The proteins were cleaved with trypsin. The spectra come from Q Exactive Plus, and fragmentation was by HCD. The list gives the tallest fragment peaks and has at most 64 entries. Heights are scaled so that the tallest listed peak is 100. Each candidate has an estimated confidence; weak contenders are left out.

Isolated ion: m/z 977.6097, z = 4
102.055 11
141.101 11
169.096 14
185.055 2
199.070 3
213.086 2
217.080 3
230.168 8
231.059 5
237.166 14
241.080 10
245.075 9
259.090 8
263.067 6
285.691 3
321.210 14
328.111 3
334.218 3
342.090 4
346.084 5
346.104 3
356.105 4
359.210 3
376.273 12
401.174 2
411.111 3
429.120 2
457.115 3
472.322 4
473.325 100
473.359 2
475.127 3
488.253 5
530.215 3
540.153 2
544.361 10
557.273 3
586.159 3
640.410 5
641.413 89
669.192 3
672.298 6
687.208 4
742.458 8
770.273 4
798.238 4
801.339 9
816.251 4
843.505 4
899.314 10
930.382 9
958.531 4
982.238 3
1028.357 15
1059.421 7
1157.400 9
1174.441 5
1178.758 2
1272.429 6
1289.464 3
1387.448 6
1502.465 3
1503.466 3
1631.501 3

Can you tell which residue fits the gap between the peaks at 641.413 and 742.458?
The distance between the peaks is 101.045, which fits the residue mass of threonine (T), 101.048.

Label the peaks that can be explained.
[(376.273, "y1"), (473.325, "y2"), (237.166, "y2^2"), (544.361, "y3"), (641.413, "y4"), (321.210, "y4^2"), (742.458, "y5"), (843.505, "y6"), (958.531, "y7"), (359.210, "b1"), (488.253, "b2"), (770.273, "b4"), (899.314, "b5"), (1028.357, "b6"), (1157.400, "b7"), (1272.429, "b8"), (1387.448, "b9"), (1502.465, "b10"), (557.273, "b3-98"), (672.298, "b4-98"), (801.339, "b5-98"), (930.382, "b6-98"), (1059.421, "b7-98"), (1174.441, "b8-98"), (1289.464, "b9-98"), (141.101, "internal PA-28"), (169.096, "internal PA"), (199.070, "internal DT-18"), (217.080, "internal DT"), (231.059, "internal DD"), (241.080, "internal EE-18"), (245.075, "internal DE"), (259.090, "internal EE"), (263.067, "internal M[Oxidation]D"), (346.084, "internal DDD"), (475.127, "internal EDDD"), (102.055, "E immonium"), (230.168, "tag ion"), (1503.466, "b10+i")]

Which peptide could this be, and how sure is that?
  [TMT6plex]-EES[Phospho]DEEEDDDEEEDDS[Phospho]EEEEM[Oxidation]DTTPAPK[TMT6plex] (confidence 99%)

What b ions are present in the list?
b1, b2, b4, b5, b6, b7, b8, b9 and b10.

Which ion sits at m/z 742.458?
What appears at m/z 742.458 is y5, namely the last 5 residues (TPAPK), charge 1+.